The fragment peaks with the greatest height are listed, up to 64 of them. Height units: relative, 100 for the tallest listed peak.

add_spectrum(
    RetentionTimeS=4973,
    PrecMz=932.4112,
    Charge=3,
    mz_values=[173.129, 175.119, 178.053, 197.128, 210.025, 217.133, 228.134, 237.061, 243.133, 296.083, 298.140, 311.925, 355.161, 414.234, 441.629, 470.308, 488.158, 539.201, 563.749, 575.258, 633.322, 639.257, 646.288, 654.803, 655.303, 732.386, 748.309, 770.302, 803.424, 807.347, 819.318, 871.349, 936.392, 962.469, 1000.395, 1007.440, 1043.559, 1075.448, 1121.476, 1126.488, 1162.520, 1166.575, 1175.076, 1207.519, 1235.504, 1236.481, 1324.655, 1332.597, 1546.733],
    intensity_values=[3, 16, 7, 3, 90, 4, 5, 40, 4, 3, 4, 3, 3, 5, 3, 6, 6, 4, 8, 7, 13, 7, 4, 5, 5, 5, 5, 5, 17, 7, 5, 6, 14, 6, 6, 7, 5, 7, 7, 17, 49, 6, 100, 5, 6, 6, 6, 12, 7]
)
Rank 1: LNNHEFNQELSAVNNAETMGM[Oxidation]EMR - low; LNNHEFNQELSAVNNAETMGMEM[Oxidation]R - very low
Protein: Apolipoprotein B-100 (LOC106571178, A0A1S3M854)
Location: 1969-1992
Precursor neutral mass: 2794.212 Da
What each peak is, assuming the first:
  175.119 y1
  228.134 b2
  563.749 b9 2+
  575.258 y5-CH4SO
  639.257 y5
  654.803 b11-H2O 2+
  655.303 b11-H2O 2+ isotope
  770.302 y6
  807.347 y7-CH4SO
  871.349 y7
  936.392 y8-CH4SO
  1000.395 y8
  1121.476 y10-CH4SO
  1126.488 b9
  1235.504 y11-CH4SO

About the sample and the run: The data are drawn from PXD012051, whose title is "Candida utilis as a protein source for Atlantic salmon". The sample was obtained from Salmo salar. Sample conditions: material: blood plasma. Digestion was done with trypsin. The mass spectrometer used for acquisition was Q Exactive.